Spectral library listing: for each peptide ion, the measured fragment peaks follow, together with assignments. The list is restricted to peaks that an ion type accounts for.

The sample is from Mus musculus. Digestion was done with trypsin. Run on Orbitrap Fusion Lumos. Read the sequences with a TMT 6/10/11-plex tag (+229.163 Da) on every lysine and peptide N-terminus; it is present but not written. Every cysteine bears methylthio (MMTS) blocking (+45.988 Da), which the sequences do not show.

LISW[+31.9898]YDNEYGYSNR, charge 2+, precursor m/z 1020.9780
102.055 1.15 "imm(E)"
136.075 5.86 "imm(Y)"
158.092 1.38 "y1-NH3"
175.119 6.15 "y1"
230.170 28.96 "cleaved tag"
244.092 1.27 "NE internal"
272.135 2.76 "y2-NH3"
289.162 1.33 "y2"
315.259 14.72 "a1"
343.254 29.79 "b1"
359.167 1.94 "y3-NH3"
376.194 1.60 "y3"
428.343 3.63 "a2"
456.338 14.28 "b2"
522.182 1.55 "YDNE internal"
543.370 5.34 "b3"
579.251 1.15 "y5-NH3"
596.278 3.61 "y5"
742.315 1.65 "y6-NH3"
743.428 5.95 "b4-H2O"
759.342 10.08 "y6"
888.382 2.12 "y7"
985.400 2.72 "y8-NH3"
1002.426 25.66 "y8"
1011.973 8.50 "parent-H2O(2+)"
1039.528 2.24 "b6"
1100.430 1.20 "y9-NH3"
1117.453 3.41 "y9"
1153.570 1.06 "b7"
1262.506 3.50 "y10-H2O"
1263.491 5.48 "y10-NH3"
1264.604 1.64 "b8-H2O"
1280.516 100.00 "y10"
1282.612 1.68 "b8"
1480.575 1.41 "y11-H2O"
1567.607 1.74 "y12-H2O"
1585.616 1.74 "y12"
1680.687 1.22 "y13-H2O"
1698.701 1.26 "y13"
Confidence in the match: 90%

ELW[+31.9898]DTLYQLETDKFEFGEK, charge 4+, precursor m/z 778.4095
101.071 5.86 "imm(Q)"
120.081 22.15 "imm(F)"
136.075 87.20 "imm(Y)"
199.071 16.47 "DT-H2O internal"
215.139 5.93 "TL internal"
217.081 6.14 "DT internal"
230.170 66.90 "cleaved tag"
243.134 5.92 "LE internal"
292.129 27.01 "YQ internal"
359.212 17.76 "b1"
376.275 43.51 "y1"
472.296 33.74 "b2"
505.318 23.15 "y2"
562.339 53.88 "y3"
574.342 7.76 "TDK internal"
671.892 49.87 "y7(2+)"
672.353 9.96 "b3-H2O"
690.365 56.22 "b3"
703.382 9.49 "ETDK internal"
709.408 49.87 "y4"
721.405 6.06 "TDKF internal"
729.405 20.81 "y8(2+)"
787.381 9.21 "b4-H2O"
805.392 52.12 "b4"
835.445 16.65 "y10-H2O(2+)"
838.450 16.03 "y5"
844.449 78.82 "y10(2+)"
878.443 7.24 "a5"
888.429 48.54 "b5-H2O"
891.985 6.38 "y11-H2O(2+)"
900.991 65.00 "y11(2+)"
906.439 84.55 "b5"
956.016 8.42 "y12-H2O(2+)"
956.510 29.68 "y12-NH3(2+)"
965.020 27.76 "y12(2+)"
985.518 16.76 "y6"
991.528 17.33 "a6"
1001.512 22.71 "b6-H2O"
1019.523 100.00 "b6"
1046.552 19.49 "y13(2+)"
1047.052 28.84 "y13(2+) M+1"
1182.585 26.24 "b7"
1310.643 12.18 "b8"
Confidence in the match: 90%